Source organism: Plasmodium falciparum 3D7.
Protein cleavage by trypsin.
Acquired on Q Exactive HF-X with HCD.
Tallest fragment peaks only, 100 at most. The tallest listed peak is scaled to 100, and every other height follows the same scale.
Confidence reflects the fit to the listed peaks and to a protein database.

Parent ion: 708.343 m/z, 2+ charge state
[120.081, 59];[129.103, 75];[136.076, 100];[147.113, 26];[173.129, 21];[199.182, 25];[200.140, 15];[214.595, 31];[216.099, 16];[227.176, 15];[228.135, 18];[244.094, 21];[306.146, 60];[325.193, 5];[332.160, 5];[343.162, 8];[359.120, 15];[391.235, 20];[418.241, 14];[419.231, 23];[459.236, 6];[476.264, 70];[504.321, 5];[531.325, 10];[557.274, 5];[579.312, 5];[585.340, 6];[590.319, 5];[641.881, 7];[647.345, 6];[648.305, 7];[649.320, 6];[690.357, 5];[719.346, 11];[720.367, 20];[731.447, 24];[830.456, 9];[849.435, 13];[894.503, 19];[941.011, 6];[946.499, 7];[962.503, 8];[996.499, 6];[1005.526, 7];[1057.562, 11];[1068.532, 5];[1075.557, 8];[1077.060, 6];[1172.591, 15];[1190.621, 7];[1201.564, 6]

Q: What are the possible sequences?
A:
1) NEDYYSILGVSR | 99%

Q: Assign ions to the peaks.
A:
136.08 imm(Y)
216.10 a_2
244.09 b_2
359.12 b_3
418.24 y_4
531.33 y_5
731.45 y_7
894.50 y_8
1057.56 y_9
1172.59 y_10

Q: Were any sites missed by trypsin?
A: Missed cleavages: none.

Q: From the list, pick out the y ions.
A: y4, y5, y7, y8, y9 and y10.